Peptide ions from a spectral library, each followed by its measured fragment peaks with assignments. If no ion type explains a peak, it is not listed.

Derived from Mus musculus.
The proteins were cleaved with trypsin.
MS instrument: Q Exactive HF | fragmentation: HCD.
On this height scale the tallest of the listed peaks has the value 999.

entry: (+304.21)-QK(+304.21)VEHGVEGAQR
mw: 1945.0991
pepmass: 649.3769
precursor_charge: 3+
masses: [101.072, 110.072, 112.088, 158.093, 175.120, 286.152, 305.215, 405.278, 414.212, 423.200, 427.219, 431.237, 433.275, 433.293, 482.827, 547.349, 560.281, 615.879, 643.705, 644.392, 659.350, 693.925, 699.345, 716.371, 757.427, 758.444, 758.948, 786.957, 836.405, 853.431, 964.463, 982.473, 1081.542]
heights: [57, 167, 89, 74, 689, 124, 184, 75, 70, 52, 56, 969, 307, 195, 141, 423, 195, 170, 85, 173, 128, 72, 52, 757, 128, 66, 75, 98, 107, 999, 87, 419, 326]
ann: ["immonium Q", "immonium H", "immonium R-NH3", "y1-NH3+", "y1+", "y2-NH3+", "tag ion", "a1+", "y4-NH3+", "internal VEHG", "y8++", "y4+", "b1+", "b2++", "b3++", "b4++", "y5+", "b5++", "precursor-NH3+++", "b6++", "y6+", "b7++", "y7-NH3+", "y7+", "y11++", "b8++", "b8++ iso1", "b9++", "y8-NH3+", "y8+", "y9-H2O+", "y9+", "y10+"]
Match confidence: secure

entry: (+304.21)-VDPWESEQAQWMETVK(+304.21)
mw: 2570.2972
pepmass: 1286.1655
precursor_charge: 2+
masses: [159.092, 305.215, 376.289, 404.284, 451.321, 519.312, 550.391, 651.440, 780.482, 911.522, 931.489, 1097.602, 1275.617, 1296.698, 1474.716, 2053.018]
heights: [54, 141, 102, 185, 390, 999, 129, 224, 107, 53, 45, 119, 47, 48, 41, 38]
ann: ["immonium W", "tag ion", "a1+", "b1+", "y1+", "b2+", "y2+", "y3+", "y4+", "y5+", "b5+", "y6+", "b8+", "y8+", "b10+", "y14+"]
Match confidence: secure

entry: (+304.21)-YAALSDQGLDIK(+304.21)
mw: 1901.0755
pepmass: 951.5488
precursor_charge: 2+
masses: [201.124, 305.215, 331.126, 414.199, 440.284, 451.321, 468.279, 511.321, 539.317, 564.406, 582.358, 610.354, 679.433, 695.445, 723.438, 782.475, 792.461, 792.517, 810.471, 831.528, 849.540, 907.485, 925.498, 959.587, 960.572, 977.598, 1025.561, 1053.557, 1075.601, 1092.626, 1110.578, 1161.651, 1179.658, 1195.668, 1223.664, 1292.741, 1320.678, 1338.690, 1363.781, 1434.813, 1451.775]
heights: [14, 308, 16, 45, 342, 916, 898, 85, 715, 979, 88, 999, 378, 99, 618, 22, 53, 146, 180, 19, 335, 25, 715, 112, 254, 256, 18, 239, 13, 156, 202, 22, 325, 65, 166, 145, 63, 615, 131, 155, 110]
ann: ["internal LS", "tag ion", "internal SDQ", "internal DQGL", "a1+", "y1+", "b1+", "a2+", "b2+", "y2+", "a3+", "b3+", "y3+", "a4+", "b4+", "a5+", "b5-H2O+", "y4+", "b5+", "y5-H2O+", "y5+", "b6-H2O+", "b6+", "y6-H2O+", "y6-NH3+", "y6+", "a7+", "b7+", "y7-NH3+", "y7+", "b8+", "y8-H2O+", "y8+", "a9+", "b9+", "y9+", "b10-H2O+", "b10+", "y10+", "y11+", "b11+"]
Match confidence: secure

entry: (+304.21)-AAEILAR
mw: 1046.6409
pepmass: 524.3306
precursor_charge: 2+
masses: [112.088, 157.109, 158.093, 175.120, 229.130, 246.157, 305.215, 314.172, 342.214, 348.257, 359.241, 376.252, 427.256, 447.290, 455.297, 472.326, 548.338, 576.334, 601.369, 661.424, 672.406, 689.419, 802.504, 873.545]
heights: [96, 27, 245, 999, 193, 134, 70, 148, 109, 24, 84, 179, 46, 161, 21, 519, 76, 895, 20, 87, 113, 672, 165, 18]
ann: ["immonium R-NH3", "y1-H2O+", "y1-NH3+", "y1+", "y2-NH3+", "y2+", "tag ion", "internal AEI", "y3-NH3+", "a1+", "y3+", "b1+", "internal AEIL", "b2+", "y4-NH3+", "y4+", "a3+", "b3+", "y5+", "a4+", "y6+", "b4+", "b5+", "b6+"]
Match confidence: probable